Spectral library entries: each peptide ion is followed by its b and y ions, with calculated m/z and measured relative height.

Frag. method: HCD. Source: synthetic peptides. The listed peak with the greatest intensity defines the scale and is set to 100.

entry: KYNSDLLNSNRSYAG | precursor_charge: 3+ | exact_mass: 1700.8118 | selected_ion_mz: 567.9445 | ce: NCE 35
m/z|Height|annotation
136.074|100.0|Y immonium
147.076|73.9|y2
292.166|11.0|b2
304.637|3.5|b5^2+
310.140|3.4|y3
406.208|9.7|b3
417.721|3.2|b7^2+
493.241|9.4|b4
553.273|9.1|y5
608.267|74.8|b5
653.331|12.2|b11^2+
667.316|22.0|y6
696.847|23.8|b12^2+
721.352|92.8|b6
754.348|46.3|y7
778.379|14.5|b13^2+
834.436|19.6|b7
868.391|80.3|y8
948.479|3.4|b8
981.475|5.0|y9

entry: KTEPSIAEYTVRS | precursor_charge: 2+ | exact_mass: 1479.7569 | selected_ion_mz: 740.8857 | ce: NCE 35
m/z|Height|annotation
230.150|7.9|b2
262.151|3.5|y2
359.193|15.8|b3
361.219|3.3|y3
456.245|0.8|b4
462.267|5.7|y4
510.256|1.3|b9^2+
543.277|0.9|b5
561.793|6.1|y10^2+
625.330|19.7|y5
656.361|1.4|b6
688.364|1.6|b12^2+
727.398|0.9|b7
754.373|13.4|y6
825.410|40.6|y7
856.441|0.8|b8
938.494|12.4|y8
1019.504|2.1|b9
1025.526|18.1|y9
1122.579|100.0|y10
1251.622|15.8|y11
1352.669|15.7|y12

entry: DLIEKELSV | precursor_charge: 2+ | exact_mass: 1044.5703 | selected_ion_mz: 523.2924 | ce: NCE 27
m/z|Height|annotation
118.086|22.0|y1
205.118|40.8|y2
229.118|82.9|b2
318.202|1.9|y3
342.202|16.1|b3
409.237|37.7|y7^2+
447.245|2.1|y4
464.753|2.3|b8^2+
465.779|1.4|y8^2+
471.245|6.3|b4
575.340|28.6|y5
599.340|1.5|b5
704.383|97.2|y6
728.383|16.3|b6
817.467|100.0|y7
841.467|27.0|b7
928.499|17.8|b8

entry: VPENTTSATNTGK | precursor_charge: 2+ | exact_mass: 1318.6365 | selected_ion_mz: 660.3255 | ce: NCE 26
m/z|Height|annotation
147.113|1.1|y1
197.128|5.8|b2
204.134|2.8|y2
305.182|2.3|y3
326.171|4.5|b3
419.225|1.6|y4
440.214|2.7|b4
520.273|2.9|y5
541.262|3.0|b5
562.265|1.3|y11^2+
591.310|3.2|y6
610.791|100.0|y12^2+
642.309|3.2|b6
678.342|7.6|y7
729.341|0.6|b7
779.389|8.8|y8
800.378|0.8|b8
880.437|5.5|y9
901.426|0.5|b9
994.480|8.6|y10
1015.469|0.6|b10
1116.517|0.6|b11
1123.523|9.4|y11
1173.538|0.5|b12
1220.575|2.1|y12

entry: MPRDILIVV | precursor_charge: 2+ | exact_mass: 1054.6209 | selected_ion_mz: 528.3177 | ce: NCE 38
m/z|Height|annotation
118.086|12.9|y1
217.155|21.4|y2
385.202|3.4|b3
500.229|10.7|b4
613.313|22.4|b5
726.397|100.0|b6
839.481|59.9|b7
938.549|6.5|b8

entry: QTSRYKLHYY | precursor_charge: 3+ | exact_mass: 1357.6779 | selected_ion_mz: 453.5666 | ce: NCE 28
m/z|Height|annotation
182.081|94.9|y1
230.114|3.9|b2
345.145|100.0|y2
482.203|15.0|y3
507.778|64.1|b8^2+
565.293|57.5|y8^2+
589.309|60.1|b9^2+
595.287|19.0|y4
615.817|87.0|y9^2+
636.310|9.8|b5
723.382|8.1|y5
877.489|5.4|b7

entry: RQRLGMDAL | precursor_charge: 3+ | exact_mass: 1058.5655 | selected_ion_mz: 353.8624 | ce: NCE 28
m/z|Height|annotation
132.102|16.8|y1
203.139|0.8|y2
221.138|1.0|b3^2+
306.190|3.1|b5^2+
371.711|2.3|b6^2+
429.224|100.0|b7^2+
464.743|7.6|b8^2+

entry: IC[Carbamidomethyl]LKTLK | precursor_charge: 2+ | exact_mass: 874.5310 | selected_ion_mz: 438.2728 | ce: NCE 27
m/z|Height|annotation
147.113|18.4|y1
260.197|3.9|y2
274.122|38.6|b2
308.678|0.3|b5^2+
361.245|13.7|y3
365.220|0.5|b6^2+
381.731|61.2|y6^2+
387.206|5.5|b3
489.340|15.9|y4
515.301|1.7|b4
602.424|80.7|y5
616.349|13.5|b5
729.433|8.2|b6
762.454|100.0|y6

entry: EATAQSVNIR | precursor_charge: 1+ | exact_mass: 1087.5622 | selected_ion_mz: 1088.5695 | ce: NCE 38
m/z|Height|annotation
175.119|100.0|y1
201.087|23.3|b2
288.203|26.1|y2
302.135|49.3|b3
373.172|23.1|b4
402.246|19.3|y3
501.230|16.4|b5
501.314|16.3|y4
588.262|12.1|b6
588.346|12.0|y5
687.331|3.3|b7
716.405|6.0|y6
787.442|10.9|y7
801.374|2.4|b8
888.490|2.6|y8
914.458|2.1|b9
959.527|16.3|y9

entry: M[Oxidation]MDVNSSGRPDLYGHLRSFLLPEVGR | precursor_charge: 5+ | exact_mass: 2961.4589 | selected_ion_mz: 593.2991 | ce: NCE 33
m/z|Height|annotation
166.108|0.5|y3^2+
175.119|4.7|y1
232.140|4.5|y2
279.083|11.6|b2
279.156|60.6|y5^2+
331.209|26.3|y3
335.698|2.3|y6^2+
394.110|11.4|b3
460.251|27.1|y4
493.179|3.7|b4
557.304|100.0|y5
586.333|0.6|y15^3+
603.748|1.5|b11^2+
607.221|0.8|b5
643.883|1.7|y11^2+
660.290|1.3|b12^2+
670.388|3.3|y6
678.316|2.0|b18^3+
712.412|1.3|y12^2+
727.339|11.1|b19^3+
740.923|4.1|y13^2+
757.078|3.3|y20^3+
765.033|8.7|b20^3+
783.472|0.8|y7
786.089|7.3|y21^3+
802.728|1.1|b21^3+
822.454|1.4|y14^2+
824.103|16.0|y22^3+
857.126|1.5|y23^3+
878.996|1.7|y15^2+
895.468|1.4|y24^3+
936.510|1.7|y16^2+
985.036|0.9|y17^2+
1090.504|3.2|b19^2+
1147.046|2.3|b20^2+

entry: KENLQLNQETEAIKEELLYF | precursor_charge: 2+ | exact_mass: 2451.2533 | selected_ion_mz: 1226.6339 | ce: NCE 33
m/z|Height|annotation
166.086|11.9|y1
258.145|44.1|b2
329.150|51.7|y2
372.188|81.6|b3
485.272|78.2|b4
664.328|25.0|b11^2+
699.847|33.7|b12^2+
726.414|100.0|b6
820.436|8.7|b14^2+
840.457|45.1|b7
884.957|52.9|b15^2+
941.498|67.8|y7
949.479|70.9|b16^2+
968.516|25.8|b8
1006.021|30.6|b17^2+
1054.582|13.2|y8
1062.563|20.6|b18^2+
1097.559|34.9|b9
1144.094|26.1|b19^2+
1162.586|21.0|y19^2+
1198.606|19.8|b10
1327.649|25.2|b11
1398.686|46.5|b12
1511.770|37.4|b13

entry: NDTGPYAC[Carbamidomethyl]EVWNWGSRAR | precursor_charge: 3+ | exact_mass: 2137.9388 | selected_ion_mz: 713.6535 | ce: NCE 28
m/z|Height|annotation
175.119|3.8|y1
230.077|25.8|b2
331.125|8.1|b3
388.146|1.8|b4
516.760|3.3|y8^2+
566.294|4.3|y9^2+
630.815|3.2|y10^2+
710.831|25.4|y11^2+
746.349|30.4|y12^2+
827.881|14.3|y13^2+
876.407|65.9|y14^2+
904.918|100.0|y15^2+
955.442|56.3|y16^2+
1012.955|9.0|y17^2+

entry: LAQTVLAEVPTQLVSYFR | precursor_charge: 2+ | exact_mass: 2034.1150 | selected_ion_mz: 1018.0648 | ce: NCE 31
m/z|Height|annotation
175.119|6.1|y1
185.128|5.3|b2
313.187|15.4|b3
414.235|11.9|b4
513.303|13.6|b5
572.283|10.4|y4
626.387|6.7|b6
671.351|3.8|y5
697.424|3.6|b7
826.467|8.0|b8
961.523|4.2|y17^2+
1110.594|100.0|y9
1209.663|29.9|y10
1338.705|36.3|y11
1409.742|44.1|y12
1522.826|49.2|y13
1621.895|6.1|y14
1722.943|2.9|y15